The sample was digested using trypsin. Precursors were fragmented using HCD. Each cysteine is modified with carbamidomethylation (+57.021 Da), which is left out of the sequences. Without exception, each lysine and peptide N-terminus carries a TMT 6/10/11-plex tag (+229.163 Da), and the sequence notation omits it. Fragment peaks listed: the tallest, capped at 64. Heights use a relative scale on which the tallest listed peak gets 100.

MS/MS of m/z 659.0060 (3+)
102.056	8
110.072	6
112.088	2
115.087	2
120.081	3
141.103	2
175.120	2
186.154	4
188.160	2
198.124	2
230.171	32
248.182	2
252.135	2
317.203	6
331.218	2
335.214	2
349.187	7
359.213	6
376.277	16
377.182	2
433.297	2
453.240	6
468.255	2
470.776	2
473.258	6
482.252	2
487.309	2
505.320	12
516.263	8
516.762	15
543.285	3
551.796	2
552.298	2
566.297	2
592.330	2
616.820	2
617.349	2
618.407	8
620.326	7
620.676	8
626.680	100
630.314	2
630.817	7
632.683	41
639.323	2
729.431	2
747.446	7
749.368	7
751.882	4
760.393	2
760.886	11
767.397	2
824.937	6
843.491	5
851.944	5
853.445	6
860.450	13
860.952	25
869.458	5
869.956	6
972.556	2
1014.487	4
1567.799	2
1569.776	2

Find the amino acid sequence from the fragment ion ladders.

A precursor at m/z 659.0060 with charge 3+ means a neutral mass of 1973.996 Da.

y series from the C-terminal end, starting value H2O + H+ (19.018):
y1 376.277: +357.259 = K(+229.16)
y2 505.320: +129.043 = E
y3 618.407: +113.087 = L/I
y4 747.446: +129.039 = E
The last y ion falls 1227.56 short of MH+, which corresponds to a stretch of undetermined residues

Reading from the N-terminal end, the b series starts at a proton (1.007):
b1 359.213: +358.206 = E with the terminal +229.16
b2 473.258: +114.045 = N
b3 620.326: +147.068 = F
b4 749.368: +129.042 = E

b 749.368 plus y 747.446 differs from the neutral mass plus two protons by 479.20 = a stretch of undetermined residues

What the steps support is ENFE<479.20>ELEK; they leave the rest open. Any L could be I.

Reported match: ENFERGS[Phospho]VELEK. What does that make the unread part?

RGS[Phospho]V accounts for the 479.20 gap (calc. 479.189).
The peptide's calculated mass is 1973.987 Da.

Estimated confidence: very strong
What each peak is: y1 = 376.277 | y2 = 505.320 | y3 = 618.407 | y4 = 747.446 | y10^2 = 751.882 | b1 = 359.213 | b2 = 473.258 | b3 = 620.326 | b4 = 749.368 | b5^2 = 453.240 | y2-H2O = 487.309 | y4-H2O = 729.431 | y7-H3PO4 = 972.556 | b7-H3PO4^2 = 516.263 | b9-H3PO4^2 = 630.314 | a1 = 331.218 | a3 = 592.330 | imm(E) = 102.056 | imm(R-NH3) = 112.088 | imm(F) = 120.081 | whole tag = 230.171